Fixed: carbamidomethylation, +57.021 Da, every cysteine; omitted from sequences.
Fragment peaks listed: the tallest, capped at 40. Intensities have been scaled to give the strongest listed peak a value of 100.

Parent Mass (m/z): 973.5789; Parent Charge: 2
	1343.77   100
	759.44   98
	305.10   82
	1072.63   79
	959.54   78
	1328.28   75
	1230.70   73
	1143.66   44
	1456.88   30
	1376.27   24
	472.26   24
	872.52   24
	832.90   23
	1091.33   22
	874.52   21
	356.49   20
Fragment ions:
b5-H2O: 472.26
y7: 759.44
y8: 872.52
b9: 874.52
y9: 959.54
y10: 1072.63
y11: 1143.66
y12: 1230.70
y13: 1343.77
y14: 1456.88
Putative IDs: {"AATFVILSALSIPVISTSR": "fairly confident"}
Calculated mass: 1945.1248 Da; Precursor error: +9.5 ppm; Matched intensity: 70%; Bond coverage: 8 of 18; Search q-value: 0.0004; Species: Sordaria macrospora; Neutral mass: 1945.143 Da; Order not fixed by the main ion series: A1-V5, P13-R19

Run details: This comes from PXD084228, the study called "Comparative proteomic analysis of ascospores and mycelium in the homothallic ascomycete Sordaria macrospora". Source species: Sordaria macrospora. Mycelium (liquid SWG, 4 days) or ascospores (solid SWG, 9-12 days) ground in liquid nitrogen, lysed; 12% SDS-PAGE lanes cut into 6 slices, in-gel digestion, C18 STAGE tips; nanoLC C18 on Q Exactive HF, data-dependent top-10 HCD. Sample conditions: genotype: wild type; medium: SWG medium. enzyme=trypsin. Instrument = Q Exactive HF; fragmentation = HCD.